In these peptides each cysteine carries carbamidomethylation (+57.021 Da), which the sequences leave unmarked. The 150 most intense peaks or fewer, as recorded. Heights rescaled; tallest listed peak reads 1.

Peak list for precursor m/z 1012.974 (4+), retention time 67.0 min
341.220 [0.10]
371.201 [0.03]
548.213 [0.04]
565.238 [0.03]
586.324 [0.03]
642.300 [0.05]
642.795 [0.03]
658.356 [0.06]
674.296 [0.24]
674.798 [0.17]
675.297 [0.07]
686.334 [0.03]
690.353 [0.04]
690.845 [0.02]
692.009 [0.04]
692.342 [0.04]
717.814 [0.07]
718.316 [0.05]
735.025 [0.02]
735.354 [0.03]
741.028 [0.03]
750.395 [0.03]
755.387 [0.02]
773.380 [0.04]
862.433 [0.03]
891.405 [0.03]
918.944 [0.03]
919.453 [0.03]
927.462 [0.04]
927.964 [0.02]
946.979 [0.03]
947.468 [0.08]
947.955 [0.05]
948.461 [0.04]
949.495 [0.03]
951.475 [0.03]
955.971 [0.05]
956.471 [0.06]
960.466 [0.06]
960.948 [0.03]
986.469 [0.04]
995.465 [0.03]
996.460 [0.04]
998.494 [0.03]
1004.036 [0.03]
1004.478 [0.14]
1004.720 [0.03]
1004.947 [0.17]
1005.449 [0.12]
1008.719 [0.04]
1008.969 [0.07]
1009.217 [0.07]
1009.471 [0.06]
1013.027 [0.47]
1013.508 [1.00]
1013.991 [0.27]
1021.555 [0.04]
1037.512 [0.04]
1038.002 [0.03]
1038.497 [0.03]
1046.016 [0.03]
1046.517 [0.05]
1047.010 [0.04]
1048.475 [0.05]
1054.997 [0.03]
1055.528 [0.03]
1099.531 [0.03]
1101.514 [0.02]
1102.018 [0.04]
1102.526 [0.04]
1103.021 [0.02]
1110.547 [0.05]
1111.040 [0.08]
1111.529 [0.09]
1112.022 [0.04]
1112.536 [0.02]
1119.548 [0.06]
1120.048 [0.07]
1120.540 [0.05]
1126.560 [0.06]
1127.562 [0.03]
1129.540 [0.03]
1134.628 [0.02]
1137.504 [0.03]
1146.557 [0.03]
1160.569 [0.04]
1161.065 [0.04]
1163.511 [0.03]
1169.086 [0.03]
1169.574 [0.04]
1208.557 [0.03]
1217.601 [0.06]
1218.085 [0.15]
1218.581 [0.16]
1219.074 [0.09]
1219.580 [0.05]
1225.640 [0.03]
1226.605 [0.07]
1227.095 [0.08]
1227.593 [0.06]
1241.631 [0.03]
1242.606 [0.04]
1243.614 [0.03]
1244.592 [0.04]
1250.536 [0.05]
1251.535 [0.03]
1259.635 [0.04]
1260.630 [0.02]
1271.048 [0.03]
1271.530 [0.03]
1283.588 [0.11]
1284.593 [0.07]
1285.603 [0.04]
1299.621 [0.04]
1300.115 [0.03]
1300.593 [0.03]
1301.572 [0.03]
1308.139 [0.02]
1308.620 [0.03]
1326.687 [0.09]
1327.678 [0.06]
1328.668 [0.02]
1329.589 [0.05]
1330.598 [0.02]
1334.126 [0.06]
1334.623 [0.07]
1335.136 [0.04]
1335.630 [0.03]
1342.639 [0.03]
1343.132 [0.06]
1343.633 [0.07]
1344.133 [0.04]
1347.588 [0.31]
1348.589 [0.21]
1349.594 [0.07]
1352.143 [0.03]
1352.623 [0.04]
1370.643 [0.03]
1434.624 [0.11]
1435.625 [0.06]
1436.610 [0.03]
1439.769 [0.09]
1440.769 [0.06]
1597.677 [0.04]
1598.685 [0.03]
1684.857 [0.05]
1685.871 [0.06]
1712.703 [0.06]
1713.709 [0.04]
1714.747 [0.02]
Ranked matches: {"QSPDHPTVGAGVLHITENGPTEVDYSPSDM(+15.99)QDSSLSHK": "99%"}
Chemical formula: C170H262N48O65S | Calculated mass: 4047.8392 Da | Explained intensity: 49% | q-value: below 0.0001 | From protein: Microtubule-associated protein 1B (MAP1B, P46821) | Organism: Homo sapiens | Order not shown by the fragments: Q1-H5, P6-V12, H14-I15, T16-N18, P20-E22, M30-Q31, S33-L35, S36-H37
Fragment annotation:
1347.588 → y_12
674.296 → y_12^2
1348.589 → y_12 13C
674.798 → y_12^2 13C
1218.581 → b_24-NH3^2 13C
1218.085 → b_24-NH3^2
1283.588 → y_12-CH4SO
1434.624 → y_13
341.220 → internal-AGVL
1219.074 → b_24-NH3^2 13C2
1111.040 → b_22-NH3^2
947.468 → b_19-NH3^2
1349.594 → y_12 13C2
1226.605 → b_24^2
675.297 → y_12^2 13C2
1284.593 → y_12-CH4SO 13C
1009.217 → prec-NH3^4 13C2
717.814 → y_13^2
1343.633 → b_26-H2O^2 13C2
1008.969 → prec-NH3^4 13C
1120.048 → b_22^2 13C
658.356 → y_6
1119.548 → b_22^2
1435.625 → y_13 13C
956.471 → b_19^2 13C
1712.703 → y_15
1009.471 → prec-NH3^4 13C3
1343.132 → b_26-H2O^2 13C
1217.601 → b_24-H2O^2
955.971 → b_19^2
642.300 → y_12-CH4SO^2
718.316 → y_13^2 13C
1250.536 → y_11
1048.475 → y_9
1046.517 → b_21-NH3^2
1219.580 → b_24-NH3^2 13C3
1110.547 → b_22-H2O^2
1120.540 → b_22^2 13C2
1329.589 → y_12-H2O
1161.065 → b_23-NH3^2 13C
1299.621 → b_25-NH3^2
1242.606 → b_13-NH3
1713.709 → y_15 13C
548.213 → b_5-NH3
773.380 → y_7
1008.719 → prec-NH3^4
1597.677 → y_14
1160.569 → b_23-NH3^2
1285.603 → y_12-CH4SO 13C2
1047.010 → b_21-NH3^2 13C
927.462 → b_18^2
1344.133 → b_26-H2O^2 13C3
690.353 → b_14-NH3^2
1259.635 → b_13
1300.115 → b_25-NH3^2 13C
1163.511 → y_10
371.201 → y_3
1129.540 → b_12-NH3
1243.614 → b_13-NH3 13C
1342.639 → b_26-H2O^2
918.944 → b_18-NH3^2
946.979 → b_19-H2O^2
919.453 → b_18-NH3^2 13C
1241.631 → b_13-H2O
1146.557 → b_12
565.238 → b_5
1598.685 → y_14 13C
1251.535 → y_11 13C
1046.016 → b_21-H2O^2
1301.572 → b_37^3
1169.086 → b_23^2
1330.598 → y_12-H2O 13C
927.964 → b_18^2 13C
755.387 → b_15^2
1308.139 → b_25^2
1260.630 → b_13 13C

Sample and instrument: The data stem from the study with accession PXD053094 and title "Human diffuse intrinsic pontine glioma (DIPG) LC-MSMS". The origin of the sample is Homo sapiens. Experimental condition: material: anti-Flag immunoprecipitate from whole-cell lysate; extract: Flag affinity pull-down, SDS-PAGE gel bands. The proteins had been digested by trypsin. Which instrument and fragmentation? Q Exactive HF and HCD.